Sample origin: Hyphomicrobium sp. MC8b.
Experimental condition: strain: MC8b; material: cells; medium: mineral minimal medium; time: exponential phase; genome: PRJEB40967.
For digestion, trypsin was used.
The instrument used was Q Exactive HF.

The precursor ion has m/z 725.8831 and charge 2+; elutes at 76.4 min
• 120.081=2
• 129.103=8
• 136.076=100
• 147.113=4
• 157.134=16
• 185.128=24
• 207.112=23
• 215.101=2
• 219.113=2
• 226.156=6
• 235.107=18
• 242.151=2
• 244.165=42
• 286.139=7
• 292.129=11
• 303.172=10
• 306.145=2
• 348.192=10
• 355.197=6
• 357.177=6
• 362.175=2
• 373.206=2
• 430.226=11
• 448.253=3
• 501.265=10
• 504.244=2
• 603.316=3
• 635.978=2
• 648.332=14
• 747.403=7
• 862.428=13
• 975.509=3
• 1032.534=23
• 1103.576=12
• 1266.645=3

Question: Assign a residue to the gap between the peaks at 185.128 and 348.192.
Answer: A residue mass of 163.063, that of tyrosine (Y), matches the observed gap of 163.064.

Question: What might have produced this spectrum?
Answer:
1. LAYAGLDVFAGEPK - high, 99%

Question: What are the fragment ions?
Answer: immonium F at 120.081; y1-H2O at 129.103; immonium Y at 136.076; y1 at 147.113; a2 at 157.134; b2 at 185.128; AY-CO internal at 207.112; DV internal at 215.101; FA internal at 219.113; y2-H2O at 226.156; AY internal at 235.107; AGL internal at 242.151; y2 at 244.165; GLD internal at 286.139; YAG internal at 292.129; AYA internal at 306.145; b3 at 348.192; y3-H2O at 355.197; AGLD internal at 357.177; y3 at 373.206; y4 at 430.226; y5 at 501.265; y6 at 648.332; y7 at 747.403; y8 at 862.428; y9 at 975.509; y10 at 1032.534; y11 at 1103.576; y12 at 1266.645